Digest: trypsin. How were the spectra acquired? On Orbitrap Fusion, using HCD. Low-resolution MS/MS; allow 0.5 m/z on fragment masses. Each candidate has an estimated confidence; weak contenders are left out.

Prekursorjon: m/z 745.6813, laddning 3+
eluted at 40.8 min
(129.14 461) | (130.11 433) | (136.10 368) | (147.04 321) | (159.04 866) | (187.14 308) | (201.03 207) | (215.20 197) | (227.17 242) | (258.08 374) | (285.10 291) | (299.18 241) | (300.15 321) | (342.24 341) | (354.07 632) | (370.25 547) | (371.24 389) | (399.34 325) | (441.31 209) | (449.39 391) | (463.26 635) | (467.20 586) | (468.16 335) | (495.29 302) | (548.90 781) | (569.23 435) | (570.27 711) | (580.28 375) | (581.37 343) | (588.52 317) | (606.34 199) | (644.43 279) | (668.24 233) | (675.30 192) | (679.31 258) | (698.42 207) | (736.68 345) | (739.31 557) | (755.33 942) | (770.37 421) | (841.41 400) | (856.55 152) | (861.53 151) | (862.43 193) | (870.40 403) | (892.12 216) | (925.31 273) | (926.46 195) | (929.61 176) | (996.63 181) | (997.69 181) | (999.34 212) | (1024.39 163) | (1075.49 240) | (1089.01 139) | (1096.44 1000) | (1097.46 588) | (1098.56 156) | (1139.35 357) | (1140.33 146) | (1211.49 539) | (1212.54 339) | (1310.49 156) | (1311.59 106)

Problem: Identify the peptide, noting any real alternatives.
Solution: HM[Oxidation]FHVAWVDPEDPYKGYK
Chance of being right: 0.99

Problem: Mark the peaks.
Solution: 129.14: y1-H2O, 136.10: Imm-Y, 147.04: y1, 159.04: Imm-W, 285.10: b2 or b4 2+, 370.25: b6 2+, 463.26: b7 2+, 495.29: y4, 548.90: y9 2+, 569.23: b4, 570.27: b9 2+, 606.34: y10 2+, 668.24: b5, 739.31: b6, 755.33: y6, 870.40: y7, 925.31: b7, 926.46: b7 13C, 999.34: y8, 1024.39: b8, 1096.44: y9, 1097.46: y9 13C, 1211.49: y10, 1212.54: y10 13C, 1310.49: y11, 1311.59: y11 13C

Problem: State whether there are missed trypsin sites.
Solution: 1 skipped, after K15.